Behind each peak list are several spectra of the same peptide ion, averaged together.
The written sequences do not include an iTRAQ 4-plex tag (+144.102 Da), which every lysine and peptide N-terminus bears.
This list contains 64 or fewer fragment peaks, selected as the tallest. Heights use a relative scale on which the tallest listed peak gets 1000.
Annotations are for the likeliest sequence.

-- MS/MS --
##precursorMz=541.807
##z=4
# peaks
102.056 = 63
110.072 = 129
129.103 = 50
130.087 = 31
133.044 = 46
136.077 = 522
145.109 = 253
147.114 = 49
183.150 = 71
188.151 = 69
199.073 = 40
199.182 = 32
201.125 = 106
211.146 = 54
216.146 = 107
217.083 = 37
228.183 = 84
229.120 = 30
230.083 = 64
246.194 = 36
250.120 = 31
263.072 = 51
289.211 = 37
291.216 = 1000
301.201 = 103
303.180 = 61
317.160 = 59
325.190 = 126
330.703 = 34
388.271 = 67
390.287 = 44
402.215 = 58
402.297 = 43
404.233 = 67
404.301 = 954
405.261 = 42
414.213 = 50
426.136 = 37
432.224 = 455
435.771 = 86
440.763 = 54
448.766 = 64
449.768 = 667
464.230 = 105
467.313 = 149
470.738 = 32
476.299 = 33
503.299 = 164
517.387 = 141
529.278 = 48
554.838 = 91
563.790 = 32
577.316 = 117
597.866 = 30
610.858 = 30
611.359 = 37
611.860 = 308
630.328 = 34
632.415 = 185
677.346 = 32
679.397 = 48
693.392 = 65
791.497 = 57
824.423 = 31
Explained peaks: {"291.216": "y1", "404.301": "y2", "449.768": "b6 2+", "136.077": "immonium Y", "432.224": "b3", "611.860": "b9 2+", "145.109": "tag ion", "632.415": "y4", "467.313": "internal-PPK", "517.387": "y3", "325.190": "internal-PLN", "216.146": "b1", "201.125": "internal-DI-CO", "554.838": "b8 2+", "183.150": "internal-PL-CO", "188.151": "a1", "404.233": "a3", "693.392": "b10 2+", "102.056": "immonium E", "303.180": "b2", "791.497": "internal-PPKPLN", "440.763": "b6-H2O 2+", "211.146": "internal-PL", "263.072": "internal-M(ox)D", "414.213": "b3-H2O", "529.278": "b4", "199.073": "internal-SE-H2O", "217.083": "internal-SE", "426.136": "internal-YM(ox)D", "824.423": "b12 2+", "229.120": "internal-DI"}
Call: ASEPPKPLNYM(ox)DILK
Est. probability: 0.99
Other candidates: n/a
Molecular formula: C90[13C]9H162N21[15N]3O27S
Backbone bonds with an ion: 12 of 14

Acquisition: The sample under study is from Plasmodium falciparum. Peptide fragmentation: HCD.